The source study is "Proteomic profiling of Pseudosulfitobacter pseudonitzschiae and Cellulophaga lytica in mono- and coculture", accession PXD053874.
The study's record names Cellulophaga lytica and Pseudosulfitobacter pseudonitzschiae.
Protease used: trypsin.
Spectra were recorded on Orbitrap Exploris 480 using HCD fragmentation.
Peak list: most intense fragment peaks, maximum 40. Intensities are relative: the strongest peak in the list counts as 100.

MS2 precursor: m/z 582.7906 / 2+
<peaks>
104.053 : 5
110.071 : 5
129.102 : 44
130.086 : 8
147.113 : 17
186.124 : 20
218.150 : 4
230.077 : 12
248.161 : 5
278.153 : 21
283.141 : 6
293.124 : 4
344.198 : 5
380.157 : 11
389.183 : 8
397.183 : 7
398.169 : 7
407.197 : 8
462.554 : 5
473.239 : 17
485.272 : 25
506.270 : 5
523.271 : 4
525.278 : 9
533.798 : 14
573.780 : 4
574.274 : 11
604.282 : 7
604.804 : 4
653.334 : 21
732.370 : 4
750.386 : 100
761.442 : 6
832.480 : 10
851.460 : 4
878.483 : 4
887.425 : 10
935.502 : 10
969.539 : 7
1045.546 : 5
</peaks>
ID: DNGKPFVEMK
Certainty: 0.99
Modified residues: none
Molecular formula: C51H81N13O16S
Theoretical neutral mass: 1163.5645 Da
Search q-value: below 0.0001
Protein: cytochrome-c oxidase (Celly_2050, F0RE97)
Position in protein: 693-702
Neutral mass: 1163.567 Da
Peaks accounted for: 147.113 is y1 | 278.153 is y2 | 407.197 is y3 | 506.270 is y4 | 653.334 is y5 | 750.386 is y6 | 878.483 is y7 | 935.502 is y8 | 525.278 is y9^2 | 230.077 is b2 | 887.425 is b8 | 129.102 is y1-H2O | 130.086 is y1-NH3 | 389.183 is y3-H2O | 732.370 is y6-H2O | 397.183 is b4-H2O | 398.169 is b4-NH3 | 573.780 is p-H2O^2 | 574.274 is p-NH3^2 | 186.124 is int. GK | 344.198 is int. PFV | 473.239 is int. PFVE | 604.282 is int. PFVEM | 104.053 is imm. M